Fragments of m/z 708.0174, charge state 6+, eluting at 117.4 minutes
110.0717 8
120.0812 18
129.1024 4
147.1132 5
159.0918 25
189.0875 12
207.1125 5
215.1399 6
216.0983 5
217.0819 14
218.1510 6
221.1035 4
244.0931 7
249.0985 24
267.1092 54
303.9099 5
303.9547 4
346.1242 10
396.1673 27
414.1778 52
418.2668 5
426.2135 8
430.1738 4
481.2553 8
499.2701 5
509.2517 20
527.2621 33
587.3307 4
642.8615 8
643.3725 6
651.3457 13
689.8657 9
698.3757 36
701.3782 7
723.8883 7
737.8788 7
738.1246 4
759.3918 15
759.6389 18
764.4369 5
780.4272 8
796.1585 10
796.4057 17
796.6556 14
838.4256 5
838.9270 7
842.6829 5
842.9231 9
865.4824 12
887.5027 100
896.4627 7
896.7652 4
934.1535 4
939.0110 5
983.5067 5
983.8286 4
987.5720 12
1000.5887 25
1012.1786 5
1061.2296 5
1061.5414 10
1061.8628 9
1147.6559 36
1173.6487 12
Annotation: 651.3457 = y5; 764.4369 = y6 +I; 896.4627 = y22^3; 934.1535 = y23^3 +L; 1012.1786 = y25^3 +SF; 217.0819 = b2 +SE; 346.1242 = b3 +E; 189.0875 = a2; 110.0717 = immonium H; 120.0812 = immonium F; 159.0918 = immonium W
Likeliest peptide: SEEITTGSAWFSFLESHNKLDKDNLSYIEHIFEISR
ID confidence: about even
Competing matches: -
Neutral mass: 4242.061 Da

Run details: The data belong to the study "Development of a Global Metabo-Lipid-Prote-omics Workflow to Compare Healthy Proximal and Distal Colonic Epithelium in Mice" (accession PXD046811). Sample: Mus musculus. Experimental condition: genotype: wild type; health: healthy. Proteins were subjected to digestion with trypsin. Instrument and fragmentation method: Q Exactive HF-X, HCD.